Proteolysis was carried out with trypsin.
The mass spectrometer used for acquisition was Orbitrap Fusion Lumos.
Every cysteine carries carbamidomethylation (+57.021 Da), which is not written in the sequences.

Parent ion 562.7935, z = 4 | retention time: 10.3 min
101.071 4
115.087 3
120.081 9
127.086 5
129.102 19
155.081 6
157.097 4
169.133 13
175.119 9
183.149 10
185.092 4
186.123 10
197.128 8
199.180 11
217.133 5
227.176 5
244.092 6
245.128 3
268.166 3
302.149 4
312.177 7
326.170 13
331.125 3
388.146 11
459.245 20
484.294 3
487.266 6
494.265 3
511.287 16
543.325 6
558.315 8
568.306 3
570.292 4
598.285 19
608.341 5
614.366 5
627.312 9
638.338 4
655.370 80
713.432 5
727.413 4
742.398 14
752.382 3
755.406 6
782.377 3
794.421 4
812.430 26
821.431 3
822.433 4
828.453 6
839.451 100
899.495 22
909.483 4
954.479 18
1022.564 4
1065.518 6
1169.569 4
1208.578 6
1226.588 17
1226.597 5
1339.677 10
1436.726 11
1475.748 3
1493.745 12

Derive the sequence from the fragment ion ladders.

Precursor at m/z 562.7935 and 4+, hence neutral mass 2247.145 Da.

Here is the y series, read from the C-terminus and starting from water plus a proton (19.018):
y1 175.119: +156.101 = R
y2 312.177: +137.058 = H
y3 459.245: +147.068 = F
y4 558.315: +99.070 = V
y5 655.370: +97.055 = P
y6 742.398: +87.028 = S
y7 839.451: +97.053 = P
y8 954.479: +115.028 = D
y10 1169.569: +215.090 = tentatively N + T, or Q + S, order unknown
y11 1226.588: +57.019 = G
y12 1339.677: +113.089 = L/I
y13 1436.726: +97.049 = P
y14 1493.745: +57.019 = G
Last y ion to whole peptide (MH+): 754.41 = residues left unassigned

b ions, from the N-terminus, starting at a proton (1.007):
b2 186.123: +185.116 = tentatively G + K, order unknown
b 511.287: +325.164 = residues left unassigned
b 608.341: +97.054 = P
b 755.406: +147.065 = F
b 812.430: +57.024 = G
b 909.483: +97.053 = P
b 1022.564: +113.081 = L/I

Partial sequence: <gap 185.116><gap 325.164>PFGPLG<gap 215.090>DPSPVFHR. Leu and Ile weigh the same, so both are written L.

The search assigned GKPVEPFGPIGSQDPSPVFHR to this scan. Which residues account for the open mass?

Gap 185.116 -> GK (185.116)
Gap 325.164 -> PVE (325.164)
Gap 215.090 -> SQ (215.091)
Total: 2247.144 Da calculated, 2247.145 Da from the precursor.

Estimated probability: 98%
Fragment assignments: 175.12 is y1; 312.18 is y2; 459.25 is y3; 558.32 is y4; 655.37 is y5; 742.40 is y6; 839.45 is y7; 954.48 is y8; 1169.57 is y10; 1226.59 is y11; 1339.68 is y12; 1436.73 is y13; 1493.75 is y14; 186.12 is b2; 511.29 is b5; 608.34 is b6; 755.41 is b7; 812.43 is b8; 909.48 is b9; 1022.56 is b10; 638.34 is y5-NH3; 1065.52 is y9-NH3; 1208.58 is y11-H2O; 1475.75 is y14-H2O; 494.27 is b5-NH3; 794.42 is b8-H2O; 727.41 is a7; 127.09 is internal GP-CO; 155.08 is internal GP; 157.10 is internal PS-CO; 169.13 is internal PV-CO; 185.09 is internal PS; 197.13 is internal PV; 217.13 is internal PF-CO; 244.09 is internal QD; 245.13 is internal PF; 268.17 is internal GPI; 302.15 is internal PFG; 326.17 is internal PVE; 331.13 is internal SQD; 388.15 is internal GSQD; 570.29 is internal PVEPF; 598.29 is internal PIGSQD; 627.31 is internal PVEPFG; 101.07 is Imm-Q; 120.08 is Imm-F